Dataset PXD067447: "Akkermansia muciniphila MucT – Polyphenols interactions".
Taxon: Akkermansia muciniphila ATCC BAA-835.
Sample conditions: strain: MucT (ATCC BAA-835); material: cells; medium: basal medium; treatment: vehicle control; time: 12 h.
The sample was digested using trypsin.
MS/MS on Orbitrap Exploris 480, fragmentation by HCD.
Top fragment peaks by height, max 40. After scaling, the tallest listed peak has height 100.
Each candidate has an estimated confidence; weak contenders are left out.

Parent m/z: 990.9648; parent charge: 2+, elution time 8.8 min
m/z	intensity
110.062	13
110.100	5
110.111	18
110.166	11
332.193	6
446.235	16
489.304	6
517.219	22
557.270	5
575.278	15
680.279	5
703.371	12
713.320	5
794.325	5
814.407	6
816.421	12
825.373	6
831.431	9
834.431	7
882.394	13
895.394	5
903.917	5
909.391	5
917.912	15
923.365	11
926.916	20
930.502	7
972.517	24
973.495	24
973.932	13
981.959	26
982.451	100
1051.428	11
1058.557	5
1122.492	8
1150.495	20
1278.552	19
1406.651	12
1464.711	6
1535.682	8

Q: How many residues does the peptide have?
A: The peptide is 16 residues long.

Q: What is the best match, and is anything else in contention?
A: MRNDYNEQVQKENNAK
How sure: 0.99

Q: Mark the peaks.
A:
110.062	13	unknown
110.100	5	unknown
110.111	18	unknown
110.166	11	unknown
332.193	6	y(3)
446.235	16	y(4)
489.304	6	unknown
517.219	22	b(4)
557.270	5	y(5)-H2O
575.278	15	y(5)
680.279	5	b(5)
703.371	12	y(6)
713.320	5	unknown
794.325	5	b(6)
814.407	6	y(7)-NH3
816.421	12	unknown
825.373	6	b(13)^2
831.431	9	y(7)
834.431	7	unknown
882.394	13	b(14)^2
895.394	5	unknown
903.917	5	unknown
909.391	5	b(15)-NH3^2
917.912	15	b(15)^2
923.365	11	b(7)
926.916	20	unknown
930.502	7	y(8)
972.517	24	unknown
973.495	24	unknown
973.932	13	unknown
981.959	26	precursor-H2O^2
982.451	100	precursor-NH3^2
1051.428	11	b(8)
1058.557	5	y(9)
1122.492	8	a(9)
1150.495	20	b(9)
1278.552	19	b(10)
1406.651	12	b(11)
1464.711	6	y(12)
1535.682	8	b(12)

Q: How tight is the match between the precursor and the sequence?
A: Using the theoretical m/z of 990.9632, one obtains an error of +1.6 ppm.

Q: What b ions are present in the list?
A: b4, b5, b6, b7, b8, b9, b10, b11, b12, b13, b14 and b15.